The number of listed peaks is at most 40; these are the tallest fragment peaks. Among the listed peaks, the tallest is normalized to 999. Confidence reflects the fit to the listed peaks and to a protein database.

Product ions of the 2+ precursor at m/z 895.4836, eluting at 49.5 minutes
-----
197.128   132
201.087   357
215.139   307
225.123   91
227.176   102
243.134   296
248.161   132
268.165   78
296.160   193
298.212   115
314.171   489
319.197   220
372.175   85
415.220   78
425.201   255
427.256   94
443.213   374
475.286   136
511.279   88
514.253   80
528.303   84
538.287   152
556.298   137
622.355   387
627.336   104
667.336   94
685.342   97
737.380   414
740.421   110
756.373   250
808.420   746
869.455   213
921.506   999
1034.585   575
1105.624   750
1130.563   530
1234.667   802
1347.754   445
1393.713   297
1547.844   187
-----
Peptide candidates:
  ELAELEALLADFGVATK: confident
Molecular formula: C81H132N18O27
Precursor error: +1.0 ppm
Matched intensity: 86%
Backbone bonds with an ion: 13 of 16
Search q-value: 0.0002
Order not shown by the fragments: E1-L2, G13-V14, T16-K17
Fragment matches: 201.087 = AE internal, 215.139 = a2, 225.123 = b2-H2O, 227.176 = LL internal, 243.134 = b2, 248.161 = y2, 296.160 = b3-H2O, 298.212 = ALL internal, 314.171 = b3, 319.197 = y3, 372.175 = ELE internal, 415.220 = a4, 425.201 = b4-H2O, 427.256 = LAEL internal, 443.213 = b4, 475.286 = y5, 528.303 = a5, 538.287 = b5-H2O, 556.298 = b5, 622.355 = y6, 685.342 = b6, 737.380 = y7, 756.373 = b7, 808.420 = y8, 869.455 = b8, 921.506 = y9, 1034.585 = y10, 1105.624 = y11, 1234.667 = y12, 1347.754 = y13, 1547.844 = y15

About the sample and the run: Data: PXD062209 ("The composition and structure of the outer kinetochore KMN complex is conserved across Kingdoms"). Species of origin: Arabidopsis thaliana. The sample: material: cell suspension culture; extract: GSrhino affinity purification, on-bead digest. For digestion, trypsin was used. Mass spectrometer used: Q Exactive.